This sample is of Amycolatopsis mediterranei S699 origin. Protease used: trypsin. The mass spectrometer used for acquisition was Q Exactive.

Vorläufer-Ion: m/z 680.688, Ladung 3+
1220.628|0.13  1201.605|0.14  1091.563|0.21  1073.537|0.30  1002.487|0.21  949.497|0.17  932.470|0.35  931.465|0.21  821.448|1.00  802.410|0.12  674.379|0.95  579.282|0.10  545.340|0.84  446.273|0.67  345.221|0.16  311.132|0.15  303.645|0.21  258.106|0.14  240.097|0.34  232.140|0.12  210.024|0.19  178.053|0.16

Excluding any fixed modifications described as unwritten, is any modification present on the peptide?
No, there is none to report.

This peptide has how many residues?
18 residues.

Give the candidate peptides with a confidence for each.
  EQALQHIEAAQFEVTLGR (confidence 99%)

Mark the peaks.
[(232.14, "y2+"), (240.10, "b2-H2O+"), (258.11, "b2+"), (311.13, "b3-H2O+"), (345.22, "y3+"), (446.27, "y4+"), (545.34, "y5+"), (674.38, "y6+"), (802.41, "b7-H2O+"), (821.45, "y7+"), (931.47, "b8-H2O+"), (932.47, "y8-NH3+"), (949.50, "y8+"), (1002.49, "b9-H2O+"), (1073.54, "b10-H2O+"), (1091.56, "b10+"), (1201.61, "b11-H2O+"), (1220.63, "y11+")]